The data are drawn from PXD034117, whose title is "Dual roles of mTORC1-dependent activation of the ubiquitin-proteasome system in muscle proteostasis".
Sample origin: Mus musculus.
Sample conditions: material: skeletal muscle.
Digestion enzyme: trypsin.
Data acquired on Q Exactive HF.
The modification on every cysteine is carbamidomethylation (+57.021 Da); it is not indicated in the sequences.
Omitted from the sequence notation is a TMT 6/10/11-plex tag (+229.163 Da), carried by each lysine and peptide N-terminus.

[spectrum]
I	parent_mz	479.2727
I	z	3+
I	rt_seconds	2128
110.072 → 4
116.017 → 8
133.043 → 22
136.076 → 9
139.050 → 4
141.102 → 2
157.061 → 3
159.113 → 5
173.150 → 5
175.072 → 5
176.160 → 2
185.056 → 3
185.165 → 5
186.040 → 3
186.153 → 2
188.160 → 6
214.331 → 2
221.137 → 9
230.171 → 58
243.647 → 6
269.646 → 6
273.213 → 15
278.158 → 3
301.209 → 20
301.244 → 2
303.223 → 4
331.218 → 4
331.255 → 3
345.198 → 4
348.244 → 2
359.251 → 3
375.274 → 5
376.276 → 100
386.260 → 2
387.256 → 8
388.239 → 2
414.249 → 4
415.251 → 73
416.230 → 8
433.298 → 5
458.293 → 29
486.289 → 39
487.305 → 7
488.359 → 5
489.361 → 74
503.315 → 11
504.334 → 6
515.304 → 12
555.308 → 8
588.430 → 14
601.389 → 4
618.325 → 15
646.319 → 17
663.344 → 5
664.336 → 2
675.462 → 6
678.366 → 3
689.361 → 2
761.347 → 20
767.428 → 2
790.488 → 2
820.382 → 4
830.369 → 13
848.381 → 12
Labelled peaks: 133.043 (C(cam) immonium); 230.171 (cleaved tag); 273.213 (a(1)); 301.209 (b(1)); 359.251 (y(1)-NH3); 376.276 (y(1)); 387.256 (a(2)); 415.251 (b(2)); 458.293 (a(3)); 486.289 (b(3)); 489.361 (y(2)); 588.430 (y(3)); 618.325 (a(4)); 646.319 (b(4)); 675.462 (y(4)); 761.347 (b(5)); 790.488 (y(5)); 820.382 (a(6)); 830.369 (b(6)-H2O); 848.381 (b(6))
Best candidate: ANACN(deam)SVIK
Match confidence: 99%
Mods: deamidation on N5 | Molecular formula: C55[13C]8H108N14[15N]2O19S | Calculated monoisotopic mass: 1434.7906 Da | Error: +3.9 ppm | Explained intensity: 72% | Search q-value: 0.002 | Protein: Sarcoplasmic/endoplasmic reticulum calcium ATPase 2 (Atp2a2, O55143) | Protein positions: 468-476 | Taxon: Mus musculus | Precursor neutral mass: 1434.796 Da